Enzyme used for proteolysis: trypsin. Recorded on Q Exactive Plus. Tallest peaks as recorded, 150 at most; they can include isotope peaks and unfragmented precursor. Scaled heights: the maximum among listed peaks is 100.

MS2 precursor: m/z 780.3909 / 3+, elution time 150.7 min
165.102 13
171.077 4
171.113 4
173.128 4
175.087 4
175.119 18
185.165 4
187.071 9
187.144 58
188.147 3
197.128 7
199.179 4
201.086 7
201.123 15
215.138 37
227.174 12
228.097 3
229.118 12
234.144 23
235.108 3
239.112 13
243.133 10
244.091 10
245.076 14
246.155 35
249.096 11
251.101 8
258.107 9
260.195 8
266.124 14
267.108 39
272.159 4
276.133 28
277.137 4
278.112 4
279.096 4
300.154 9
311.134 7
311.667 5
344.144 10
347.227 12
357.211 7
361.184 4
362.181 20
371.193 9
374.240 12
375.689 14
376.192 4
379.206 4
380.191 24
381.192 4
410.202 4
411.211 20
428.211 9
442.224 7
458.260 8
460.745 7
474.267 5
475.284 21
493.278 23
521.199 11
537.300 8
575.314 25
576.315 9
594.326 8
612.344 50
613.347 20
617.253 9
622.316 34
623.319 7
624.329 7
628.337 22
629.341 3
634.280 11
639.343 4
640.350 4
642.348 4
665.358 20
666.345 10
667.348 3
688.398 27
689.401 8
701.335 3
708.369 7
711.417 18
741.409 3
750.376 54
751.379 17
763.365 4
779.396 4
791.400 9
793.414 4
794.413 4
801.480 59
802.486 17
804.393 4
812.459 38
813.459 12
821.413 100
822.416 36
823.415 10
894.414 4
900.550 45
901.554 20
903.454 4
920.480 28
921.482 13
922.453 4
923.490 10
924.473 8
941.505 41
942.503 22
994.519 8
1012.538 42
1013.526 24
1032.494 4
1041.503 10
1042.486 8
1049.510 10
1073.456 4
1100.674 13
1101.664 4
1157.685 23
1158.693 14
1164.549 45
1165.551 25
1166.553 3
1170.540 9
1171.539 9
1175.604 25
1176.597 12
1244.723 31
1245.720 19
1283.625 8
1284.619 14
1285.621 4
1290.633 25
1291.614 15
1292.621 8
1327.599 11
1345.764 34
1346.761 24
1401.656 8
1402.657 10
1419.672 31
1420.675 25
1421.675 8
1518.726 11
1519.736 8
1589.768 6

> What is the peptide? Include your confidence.
HQ[+0.9840]ILEQAVEDYAETVHQLSK
Probability: 0.98

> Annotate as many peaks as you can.
- b(7), 821.413
- b(6), 750.376
- y(5), 612.344
- b(10), 1164.549
- y(9), 1012.538
- y(8), 941.505
- b(2), 267.108
- y(7), 812.459
- internal Q[+0.9840]I-CO, 215.138
- b(7) iso1, 822.416
- b(5), 622.316
- y(12), 1419.672
- b(8), 920.480
- y(11), 1290.633
- y(12) iso1, 1420.675
- y(10), 1175.604
- b(10) iso1, 1165.551
- b(3), 380.191
- b(4), 493.278
- y(2), 234.144
- y(8) iso1, 942.503
- y(4), 475.284
- y(5) iso1, 613.347
- b(3)-H2O, 362.181
- b(7) 2+, 411.211
- y(6), 711.417
- b(6) iso1, 751.379
- internal TV, 201.123
- b(6) 2+, 375.689
- internal ED, 245.076
- internal HQ, 266.124
- b(8) iso1, 921.482
- a(2), 239.112
- internal VE, 229.118
- y(10) iso1, 1176.597
- y(3), 347.227
- y(7) iso1, 813.459
- internal IL, 227.174
- y(13), 1518.726
- b(2)-H2O, 249.096
- b(11), 1327.599
- b(9), 1049.510
- y(8)-H2O, 923.490
- y(12)-NH3, 1402.657
- internal Q[+0.9840]I, 243.133
- internal VED, 344.144
- b(7) iso2, 823.415
- internal AVE, 300.154
- internal LEQ, 371.193
- internal EQ, 258.107
- internal EQAV, 428.211
- y(12) iso2, 1421.675
- y(4)-NH3, 458.260
- y(5)-H2O, 594.326
- y(8)-NH3, 924.473
- y(13) iso1, 1519.736
- y(9)-H2O, 994.519
- y(12)-H2O, 1401.656
- internal DY-CO, 251.101
- internal AE, 201.086
- b(5) iso1, 623.319
- b(8) 2+, 460.745
- y(14), 1589.768
- b(5) 2+, 311.667
- b(7)-NH3, 804.393
- b(9)-NH3, 1032.494
- b(6) 2+ iso1, 376.192
- internal HQL, 379.206
- internal AV, 171.113
- b(8)-NH3, 903.454
- internal TV-CO, 173.128
- internal DY, 279.096
- internal IL-CO, 199.179
- a(7), 793.414
- b(3) iso1, 381.192
- internal YA, 235.108
- y(12)-H2O 2+, 701.335
- b(10) iso2, 1166.553

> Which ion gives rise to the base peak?
mz=821.413; ion=b(7); description=the first 7 residues (HQILEQA), charge 1+

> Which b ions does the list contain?
b2, b3, b4, b5, b6, b7, b8, b9, b10 and b11.